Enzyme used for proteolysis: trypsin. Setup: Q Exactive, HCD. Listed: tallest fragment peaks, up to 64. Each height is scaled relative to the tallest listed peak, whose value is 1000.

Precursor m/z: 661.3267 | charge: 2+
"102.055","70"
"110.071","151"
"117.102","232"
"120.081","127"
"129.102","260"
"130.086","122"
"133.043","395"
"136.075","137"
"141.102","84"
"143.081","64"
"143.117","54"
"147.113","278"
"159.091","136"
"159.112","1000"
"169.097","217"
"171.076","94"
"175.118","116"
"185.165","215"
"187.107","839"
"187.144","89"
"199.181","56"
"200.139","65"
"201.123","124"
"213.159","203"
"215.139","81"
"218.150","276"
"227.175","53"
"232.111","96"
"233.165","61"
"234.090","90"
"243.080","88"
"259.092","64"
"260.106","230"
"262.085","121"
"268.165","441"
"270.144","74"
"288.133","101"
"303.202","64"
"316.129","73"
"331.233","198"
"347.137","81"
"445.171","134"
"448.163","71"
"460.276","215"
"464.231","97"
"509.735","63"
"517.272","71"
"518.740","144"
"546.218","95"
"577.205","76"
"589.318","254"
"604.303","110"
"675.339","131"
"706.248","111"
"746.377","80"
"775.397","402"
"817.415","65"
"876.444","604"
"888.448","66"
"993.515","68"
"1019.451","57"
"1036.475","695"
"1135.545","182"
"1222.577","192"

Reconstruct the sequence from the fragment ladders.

Taking the precursor at m/z 661.3267 with its charge of 2+, we get a neutral mass of 1320.639 Da.

The y series is read from the C-terminus and starts from water plus a proton (19.018):
y1 147.113: +128.095 = K
y2 218.150: +71.037 = A
y3 331.233: +113.083 = L/I
y4 460.276: +129.043 = E
y5 589.318: +129.042 = E
y6 775.397: +186.079 = W
y7 876.444: +101.047 = T
y8 1036.475: +160.031 = C(+57.02)
y9 1135.545: +99.070 = V
y10 1222.577: +87.032 = S
Spacing between the final y ion and MH+: 99.07 = V

Peptide: VSVC[Carbamidomethyl]TWEELAK | calculated mass: 1320.638 Da. These steps cannot tell L from I.

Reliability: 0.99
Assignments: Imm-E 102.055 | y1-H2O 129.102 | y1-NH3 130.086 | Imm-C(cam) 133.043 | y1 147.113 | Imm-W 159.091 | a2 159.112 | b2-H2O 169.097 | b2 187.107 | y2-H2O 200.139 | y2-NH3 201.123 | y2 218.150 | internal VC[Carbamidomethyl]-CO 232.111 | internal C[Carbamidomethyl]T-CO 234.090 | internal EE 259.092 | internal VC[Carbamidomethyl] 260.106 | internal C[Carbamidomethyl]T 262.085 | b3-H2O 268.165 | internal TW 288.133 | internal WE 316.129 | y3 331.233 | internal SVC[Carbamidomethyl] 347.137 | internal WEE 445.171 | internal C[Carbamidomethyl]TW 448.163 | y4 460.276 | y8-H2O++ 509.735 | y8++ 518.740 | internal TWEE 546.218 | internal C[Carbamidomethyl]TWE 577.205 | y5 589.318 | y6 775.397 | y7 876.444 | y8-NH3 1019.451 | y8 1036.475 | y9 1135.545 | y10 1222.577